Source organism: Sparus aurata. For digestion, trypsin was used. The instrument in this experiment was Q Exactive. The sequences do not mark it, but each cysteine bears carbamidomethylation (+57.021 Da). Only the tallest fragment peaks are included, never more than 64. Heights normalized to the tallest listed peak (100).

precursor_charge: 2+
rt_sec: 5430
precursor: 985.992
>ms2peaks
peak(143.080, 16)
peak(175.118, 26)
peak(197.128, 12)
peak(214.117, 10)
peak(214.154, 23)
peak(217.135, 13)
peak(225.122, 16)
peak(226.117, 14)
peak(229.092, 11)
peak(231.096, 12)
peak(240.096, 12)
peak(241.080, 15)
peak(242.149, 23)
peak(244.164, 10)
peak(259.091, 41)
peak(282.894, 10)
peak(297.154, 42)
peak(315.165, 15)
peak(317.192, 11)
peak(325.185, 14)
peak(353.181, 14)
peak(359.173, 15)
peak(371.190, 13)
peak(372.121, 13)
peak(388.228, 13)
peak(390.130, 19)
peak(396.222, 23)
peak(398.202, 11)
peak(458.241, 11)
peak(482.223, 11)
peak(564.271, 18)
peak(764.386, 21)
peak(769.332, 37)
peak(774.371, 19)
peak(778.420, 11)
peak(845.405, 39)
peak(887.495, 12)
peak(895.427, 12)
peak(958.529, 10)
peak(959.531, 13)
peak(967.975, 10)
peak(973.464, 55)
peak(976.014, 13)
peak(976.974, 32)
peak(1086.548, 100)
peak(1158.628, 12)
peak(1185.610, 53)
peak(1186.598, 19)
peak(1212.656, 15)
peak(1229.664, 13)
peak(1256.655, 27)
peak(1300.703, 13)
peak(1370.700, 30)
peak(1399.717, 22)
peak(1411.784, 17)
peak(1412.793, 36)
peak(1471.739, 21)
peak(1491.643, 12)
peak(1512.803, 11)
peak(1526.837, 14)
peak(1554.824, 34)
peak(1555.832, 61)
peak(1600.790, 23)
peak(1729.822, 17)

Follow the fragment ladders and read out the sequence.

A neutral mass of 1969.969 Da follows from the precursor at m/z 985.992 with charge 2+.

y ladder from the C-terminus, baseline water + proton = 19.018:
y1 175.118: +156.100 = R
y3 317.192: +142.074 = a gap consistent with A + A
y4 388.228: +71.036 = A
y ion 774.371: +386.143 = a stretch that the mass alone does not identify
y ion 845.405: +71.034 = A
y ion 973.464: +128.059 = Q
y ion 1086.548: +113.084 = L/I
y ion 1185.610: +99.062 = V
y ion 1256.655: +71.045 = A
y ion 1370.700: +114.045 = N
y ion 1471.739: +101.039 = T
y ion 1600.790: +129.051 = E
y ion 1729.822: +129.032 = E
MH+ exceeds the last y ion by 241.15, corresponding to a gap that may be L/I + Q (this step gives no order)

b ladder (N-terminus first), start = proton (1.007):
b2 242.149: +241.142 = a gap that may be L/I + Q (this step gives no order)
b3 371.190: +129.041 = E

These singly charged ions give only part of the sequence: (241.142 Da)EETNAVLQA(386.143 Da)A(142.074 Da)R. I and L are not distinguished.

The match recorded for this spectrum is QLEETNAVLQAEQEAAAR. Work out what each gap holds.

Gap 241.142 -> QL (241.143)
Gap 386.143 -> EQE (386.144)
Gap 142.074 -> AA (142.074)
Total: 1969.970 Da calculated, 1969.969 Da from the precursor.

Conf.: 0.99
Peak labels:
143.080 → internal-AA
175.118 → y1
214.117 → internal-AAA
214.154 → a2
225.122 → b2-NH3
231.096 → internal-ET
242.149 → b2
317.192 → y3
353.181 → b3-H2O
371.190 → b3
388.228 → y4
482.223 → b4-H2O
769.332 → b7-NH3
774.371 → y7
845.405 → y8
973.464 → y9
976.974 → precursor-H2O^2+
1086.548 → y10
1185.610 → y11
1256.655 → y12
1370.700 → y13
1471.739 → y14
1600.790 → y15
1729.822 → y16
Probable co-eluting peptide: EEMLQDGTGQEMLSDQEHMSISGSSAR, 3+, precursor 985.09. Ions: b2 259.091, b3 390.130, y6 564.271, y8 764.386, y9 895.427, y14 1491.643